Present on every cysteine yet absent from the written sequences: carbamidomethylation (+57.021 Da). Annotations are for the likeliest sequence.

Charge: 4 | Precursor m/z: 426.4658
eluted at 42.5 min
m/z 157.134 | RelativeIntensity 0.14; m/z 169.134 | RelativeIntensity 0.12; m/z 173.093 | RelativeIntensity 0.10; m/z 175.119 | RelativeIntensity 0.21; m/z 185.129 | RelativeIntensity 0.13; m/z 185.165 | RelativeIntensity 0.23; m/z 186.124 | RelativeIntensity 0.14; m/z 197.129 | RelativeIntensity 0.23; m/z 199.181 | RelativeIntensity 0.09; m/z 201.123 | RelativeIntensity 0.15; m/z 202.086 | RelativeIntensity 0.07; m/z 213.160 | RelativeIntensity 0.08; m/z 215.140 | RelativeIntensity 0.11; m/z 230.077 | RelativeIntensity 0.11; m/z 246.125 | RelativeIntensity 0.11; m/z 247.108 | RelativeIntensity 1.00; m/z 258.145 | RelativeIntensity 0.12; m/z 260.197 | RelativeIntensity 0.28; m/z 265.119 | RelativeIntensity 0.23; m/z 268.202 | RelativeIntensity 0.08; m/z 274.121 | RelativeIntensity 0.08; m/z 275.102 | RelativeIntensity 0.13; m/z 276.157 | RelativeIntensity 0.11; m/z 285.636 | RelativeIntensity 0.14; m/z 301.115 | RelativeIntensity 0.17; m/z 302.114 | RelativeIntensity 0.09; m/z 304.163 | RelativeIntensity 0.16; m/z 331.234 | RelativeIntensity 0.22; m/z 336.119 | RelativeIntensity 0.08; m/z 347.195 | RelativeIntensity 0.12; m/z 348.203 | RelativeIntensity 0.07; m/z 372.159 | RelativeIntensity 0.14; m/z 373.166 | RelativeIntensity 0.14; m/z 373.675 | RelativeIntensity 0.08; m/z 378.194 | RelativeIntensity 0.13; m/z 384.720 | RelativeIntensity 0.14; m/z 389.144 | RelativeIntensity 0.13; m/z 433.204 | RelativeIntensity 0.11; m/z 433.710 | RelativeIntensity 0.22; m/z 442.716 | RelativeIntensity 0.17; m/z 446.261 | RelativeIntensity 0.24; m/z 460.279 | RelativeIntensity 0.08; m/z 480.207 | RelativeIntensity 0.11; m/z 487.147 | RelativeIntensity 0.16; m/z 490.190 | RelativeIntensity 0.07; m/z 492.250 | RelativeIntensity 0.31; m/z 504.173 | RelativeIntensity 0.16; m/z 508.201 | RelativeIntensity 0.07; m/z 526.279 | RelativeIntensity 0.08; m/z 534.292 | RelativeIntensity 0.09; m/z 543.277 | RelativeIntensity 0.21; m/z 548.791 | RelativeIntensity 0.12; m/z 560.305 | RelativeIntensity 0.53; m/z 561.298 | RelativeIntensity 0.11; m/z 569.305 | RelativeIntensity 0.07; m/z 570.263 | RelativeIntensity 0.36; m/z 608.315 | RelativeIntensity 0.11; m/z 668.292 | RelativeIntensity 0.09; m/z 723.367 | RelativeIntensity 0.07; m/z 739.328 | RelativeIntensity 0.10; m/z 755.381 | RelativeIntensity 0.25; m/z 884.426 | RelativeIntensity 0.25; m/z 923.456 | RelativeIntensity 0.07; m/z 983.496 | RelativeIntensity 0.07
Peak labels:
mz,ion
173.093,b2
175.119,y1
285.636,y4(2+)
304.163,y2
336.119,internal DGY
378.194,y6(2+)
433.204,y3
433.710,y7-18(2+)
442.716,y7(2+)
480.207,a5
490.190,b5-18
492.250,y8(2+)
508.201,b5
548.791,y9(2+)
570.263,y4
755.381,y6
884.426,y7
983.496,y8
Possible identities:
1. TADGYVIVEGKHEER - 0.99
Monoisotopic mass: 1701.8322 Da
Precursor mass error: +1.1 ppm
Matched intensity: 29%
Backbone bonds with an ion: 10 of 14
Source protein: Heat shock protein hsp20.1 (Hsp20.1, Q5R1P6)
Residues: 85-99
Taxon: Bombyx mori

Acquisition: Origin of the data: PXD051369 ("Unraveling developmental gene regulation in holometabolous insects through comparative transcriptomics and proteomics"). Species of origin: Bombyx mori. Conditions of this sample: material: whole animal; time: egg, freshly laid (white); stage: egg. Protease: trypsin. Data were collected with HCD fragmentation on Orbitrap Exploris 480.